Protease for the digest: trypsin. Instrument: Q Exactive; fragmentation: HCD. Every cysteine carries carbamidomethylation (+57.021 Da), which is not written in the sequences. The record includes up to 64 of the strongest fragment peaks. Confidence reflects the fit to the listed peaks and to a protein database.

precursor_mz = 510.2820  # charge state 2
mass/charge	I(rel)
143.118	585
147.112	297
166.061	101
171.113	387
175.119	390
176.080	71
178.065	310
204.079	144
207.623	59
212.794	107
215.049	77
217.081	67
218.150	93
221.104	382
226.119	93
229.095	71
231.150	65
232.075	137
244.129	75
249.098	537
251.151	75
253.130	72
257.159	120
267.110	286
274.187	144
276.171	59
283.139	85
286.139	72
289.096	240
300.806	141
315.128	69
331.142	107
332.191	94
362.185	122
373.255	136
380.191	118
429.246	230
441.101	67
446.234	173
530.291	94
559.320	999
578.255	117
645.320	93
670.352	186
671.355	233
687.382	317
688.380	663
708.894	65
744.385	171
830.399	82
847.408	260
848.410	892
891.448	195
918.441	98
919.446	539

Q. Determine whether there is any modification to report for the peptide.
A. None to report.

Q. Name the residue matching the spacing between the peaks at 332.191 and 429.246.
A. Observed difference: 97.055. Matching residue: proline (P). Residue mass: 97.053.

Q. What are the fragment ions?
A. 147.112 is y1, 332.191 is y3, 429.246 is y4, 530.291 is y5, 645.320 is y6, 744.385 is y7, 891.448 is y8, 446.234 is y8(2+), 276.171 is b2, 688.380 is b6, 257.159 is y2-H2O, 670.352 is b6-H2O

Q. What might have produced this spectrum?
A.
  KFVDTPGQK	0.99
Another precursor seems to contribute: VACQGEVVR, charge 2, m/z 509.26; its peaks: 171.113 is b2, 175.119 is y1, 274.187 is y2, 331.142 is b3, 373.255 is y3, 559.320 is y5, 687.382 is y6, 847.408 is y7, 918.441 is y8